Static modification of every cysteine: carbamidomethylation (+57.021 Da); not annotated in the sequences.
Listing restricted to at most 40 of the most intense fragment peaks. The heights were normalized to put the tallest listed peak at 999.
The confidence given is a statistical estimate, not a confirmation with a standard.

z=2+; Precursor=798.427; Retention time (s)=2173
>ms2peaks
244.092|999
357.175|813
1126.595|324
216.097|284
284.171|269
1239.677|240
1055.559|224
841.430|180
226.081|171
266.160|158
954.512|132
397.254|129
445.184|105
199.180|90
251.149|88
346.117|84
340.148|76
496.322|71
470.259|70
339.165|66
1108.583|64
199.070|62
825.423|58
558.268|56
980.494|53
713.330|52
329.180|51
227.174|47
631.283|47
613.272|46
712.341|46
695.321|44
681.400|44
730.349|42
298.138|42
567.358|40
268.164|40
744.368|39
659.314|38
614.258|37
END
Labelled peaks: 284.171: y_2, 397.254: y_3, 496.322: y_4, 567.358: y_5, 681.400: y_6, 841.430: y_7, 954.512: y_8, 1055.559: y_9, 1126.595: y_10, 1239.677: y_11, 244.092: b_2, 357.175: b_3, 470.259: b_4, 266.160: y_2-H2O, 1108.583: y_10-H2O, 226.081: b_2-H2O, 339.165: b_3-H2O, 340.148: b_3-NH3, 216.097: a_2, 329.180: a_3, 199.180: internal-II-CO, 227.174: internal-II, 251.149: internal-IH, 346.117: internal-CNA, 445.184: internal-CNAV
Rank 1: NEIIATICNAVIHK
Chance of being right: 0.99
Next best: n/a
Mods: only the fixed ones; Elemental formula: C69H118N20O21S; Calculated monoisotopic mass: 1594.8501 Da; Species: Flavobacterium johnsoniae; Precursor neutral mass: 1594.839 Da; Order taken from the database: N1-E2, H13-K14

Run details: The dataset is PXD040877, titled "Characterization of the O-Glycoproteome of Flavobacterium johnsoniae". The analysed material came from Flavobacterium johnsoniae UW101. Conditions of this sample: strain: UW101; material: soluble fraction; extract: SDS-PAGE gel bands, trypsin digest. Proteins were proteolysed with trypsin. Which instrument? Orbitrap Fusion Lumos.